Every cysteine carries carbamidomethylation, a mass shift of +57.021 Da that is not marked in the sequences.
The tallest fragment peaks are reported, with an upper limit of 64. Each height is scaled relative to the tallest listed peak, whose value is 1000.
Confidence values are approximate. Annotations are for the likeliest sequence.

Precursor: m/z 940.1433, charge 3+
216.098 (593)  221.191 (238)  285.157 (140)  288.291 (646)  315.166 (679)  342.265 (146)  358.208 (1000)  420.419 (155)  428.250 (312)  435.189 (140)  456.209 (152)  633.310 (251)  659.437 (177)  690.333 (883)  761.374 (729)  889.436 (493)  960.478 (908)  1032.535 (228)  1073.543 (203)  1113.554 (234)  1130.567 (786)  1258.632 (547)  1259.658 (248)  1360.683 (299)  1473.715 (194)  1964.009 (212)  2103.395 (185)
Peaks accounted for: 633.310 y5 | 690.333 y6 +G | 761.374 y7 +A | 889.436 y8 +Q | 960.478 y9 +A | 1073.543 y10 +L | 1130.567 y11 +G | 1258.632 y12 +Q | 216.098 b2 +SQ | 315.166 b3 +V | 428.250 b4 +I | 1113.554 y11-NH3 | 285.157 internal ANV
Match: SQVIGQTSLTNFANVQGLAQAGGTNWR
Estimated probability: 90%
Chemical formula: C121H192N38O40; Theoretical neutral mass: 2817.4158 Da; Explained intensity: 63%; Bond coverage: 11 of 26; Protein match: Flagellar hook protein FlgE (flgE-1, Q885A0); Location: 347-373; Observed mass: 2817.408 Da

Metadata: Experimental condition: organism: Arabidopsis thaliana; strain: Columbia; material: submerged culture medium; genotype: wild type; medium: B5 liquid medium with 1% sucrose; extract: Lys-C/trypsin digest. Protein digestion was performed with trypsin. Spectra were acquired by HCD fragmentation; the instrument was Q Exactive.